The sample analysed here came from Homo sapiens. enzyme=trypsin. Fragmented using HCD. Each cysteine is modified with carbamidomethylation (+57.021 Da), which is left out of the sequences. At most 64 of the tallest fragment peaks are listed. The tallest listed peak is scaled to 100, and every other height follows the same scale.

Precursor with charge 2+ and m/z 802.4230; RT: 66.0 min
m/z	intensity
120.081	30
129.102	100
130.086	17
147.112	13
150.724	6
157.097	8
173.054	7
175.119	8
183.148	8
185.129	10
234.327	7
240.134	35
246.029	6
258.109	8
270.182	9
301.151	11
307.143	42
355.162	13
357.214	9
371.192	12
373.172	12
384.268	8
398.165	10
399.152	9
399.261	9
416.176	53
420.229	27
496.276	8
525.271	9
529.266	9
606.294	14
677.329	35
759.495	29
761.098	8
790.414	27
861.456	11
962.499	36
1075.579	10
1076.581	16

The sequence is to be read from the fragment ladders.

Precursor at m/z 802.4230 and 2+, hence neutral mass 1602.831 Da.

With water plus a proton (19.018) as the starting point, the y ladder from the C-terminus reads:
y1 147.112: +128.094 = K
y2 307.143: +160.031 = C(+57.02)
y3 420.229: +113.086 = L/I
y 606.294: +186.065 = a gap that could be W, or A + D, or E + G
y 677.329: +71.035 = A
y 790.414: +113.085 = L/I
y 861.456: +71.042 = A
y 962.499: +101.043 = T
y 1075.579: +113.080 = L/I
From the final y ion to the whole peptide (MH+): 528.26 = a gap, not read here

Reading from the N-terminal end, the b series starts at a proton (1.007):
b 173.054: +172.047 = a gap that could be D + G
b 301.151: +128.097 = K
b 416.176: +115.025 = D
b 529.266: +113.090 = L/I

Sequence with mass gaps: [172.047]KDLLTALA[186.065]LCK. I and L are not distinguished.

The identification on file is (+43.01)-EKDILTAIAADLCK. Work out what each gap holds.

- (+43.01)-E: calculated 172.048, observed 172.047
- AD: calculated 186.064, observed 186.065
Total: 1602.829 Da calculated, 1602.831 Da from the precursor.

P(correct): 99%
Ion assignments: 129.10 y(1)-H2O, 130.09 y(1)-NH3, 147.11 y(1), 173.05 b(1), 185.13 internal-AI, 258.11 internal-AAD, 301.15 b(2), 307.14 y(2), 357.21 internal-KDI, 371.19 internal-IAAD, 398.17 b(3)-H2O, 399.15 b(3)-NH3, 399.26 internal-ILTA, 416.18 b(3), 420.23 y(3), 529.27 b(4), 606.29 y(5), 677.33 y(6), 790.41 y(7), 861.46 y(8), 962.50 y(9), 1075.58 y(10)